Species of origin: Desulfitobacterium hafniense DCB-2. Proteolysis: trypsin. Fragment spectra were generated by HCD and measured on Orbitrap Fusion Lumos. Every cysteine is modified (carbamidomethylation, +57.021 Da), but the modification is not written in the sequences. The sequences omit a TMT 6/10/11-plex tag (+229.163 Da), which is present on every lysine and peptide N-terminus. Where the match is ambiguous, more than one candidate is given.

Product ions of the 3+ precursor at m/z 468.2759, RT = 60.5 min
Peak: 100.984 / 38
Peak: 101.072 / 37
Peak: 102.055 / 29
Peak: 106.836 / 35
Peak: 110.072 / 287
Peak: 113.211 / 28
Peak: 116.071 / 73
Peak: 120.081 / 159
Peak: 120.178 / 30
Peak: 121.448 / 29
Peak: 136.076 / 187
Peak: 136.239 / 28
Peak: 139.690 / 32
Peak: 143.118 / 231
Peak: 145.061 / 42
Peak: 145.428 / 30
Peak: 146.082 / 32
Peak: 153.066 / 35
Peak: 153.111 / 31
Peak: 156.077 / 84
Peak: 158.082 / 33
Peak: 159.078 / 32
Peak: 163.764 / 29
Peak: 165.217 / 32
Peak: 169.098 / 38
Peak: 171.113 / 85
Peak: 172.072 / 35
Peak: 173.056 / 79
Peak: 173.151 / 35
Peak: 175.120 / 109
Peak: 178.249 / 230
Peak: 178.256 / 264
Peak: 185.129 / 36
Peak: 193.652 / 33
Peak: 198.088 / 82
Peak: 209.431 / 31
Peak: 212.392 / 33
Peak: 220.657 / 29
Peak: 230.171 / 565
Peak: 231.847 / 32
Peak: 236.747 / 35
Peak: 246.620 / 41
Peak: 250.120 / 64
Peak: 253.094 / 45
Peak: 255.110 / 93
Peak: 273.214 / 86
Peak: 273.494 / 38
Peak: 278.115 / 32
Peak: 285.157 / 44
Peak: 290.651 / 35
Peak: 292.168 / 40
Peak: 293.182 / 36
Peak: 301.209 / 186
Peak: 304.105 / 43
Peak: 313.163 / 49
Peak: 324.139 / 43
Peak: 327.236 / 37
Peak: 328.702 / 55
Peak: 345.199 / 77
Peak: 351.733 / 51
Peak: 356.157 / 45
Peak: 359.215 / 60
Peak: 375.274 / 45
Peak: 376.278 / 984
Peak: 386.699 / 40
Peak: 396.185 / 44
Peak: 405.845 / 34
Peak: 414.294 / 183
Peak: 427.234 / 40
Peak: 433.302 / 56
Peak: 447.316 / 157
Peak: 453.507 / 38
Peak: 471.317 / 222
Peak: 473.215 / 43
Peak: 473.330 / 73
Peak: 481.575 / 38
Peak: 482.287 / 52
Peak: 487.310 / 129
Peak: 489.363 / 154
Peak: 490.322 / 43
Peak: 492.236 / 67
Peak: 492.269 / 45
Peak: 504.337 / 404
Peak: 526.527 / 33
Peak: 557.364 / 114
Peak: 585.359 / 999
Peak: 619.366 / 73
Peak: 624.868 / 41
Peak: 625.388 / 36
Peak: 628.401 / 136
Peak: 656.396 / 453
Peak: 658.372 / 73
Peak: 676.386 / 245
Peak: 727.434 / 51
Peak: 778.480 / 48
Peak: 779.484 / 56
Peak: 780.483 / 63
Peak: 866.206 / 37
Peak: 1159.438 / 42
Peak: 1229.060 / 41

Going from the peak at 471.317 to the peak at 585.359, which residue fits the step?
Subtraction gives 114.042, which matches the residue mass of asparagine (N) (114.043).

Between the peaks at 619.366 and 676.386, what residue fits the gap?
The interval measures 57.020 and matches glycine (G), residue mass 57.021.

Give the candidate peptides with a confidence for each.
AIGNAAGDGAK
Confidence: near certain, 99%
Next best: none in contention

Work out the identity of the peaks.
- 143.118: int(IG-CO)
- 145.061: int(GD-CO)
- 171.113: int(IG)
- 172.072: int(GN)
- 173.056: int(GD)
- 230.171: intact tag
- 273.214: a1+
- 285.157: int(IGN)
- 301.209: b1+
- 376.278: y1+
- 414.294: b2+
- 447.316: y2+
- 471.317: b3+
- 487.310: y3-NH3+
- 504.337: y3+
- 557.364: a4+
- 585.359: b4+
- 619.366: y4+
- 628.401: a5+
- 656.396: b5+
- 658.372: y5-H2O+
- 676.386: y5+
- 727.434: b6+

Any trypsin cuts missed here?
There are none.

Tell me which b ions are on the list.
b1, b2, b3, b4, b5 and b6.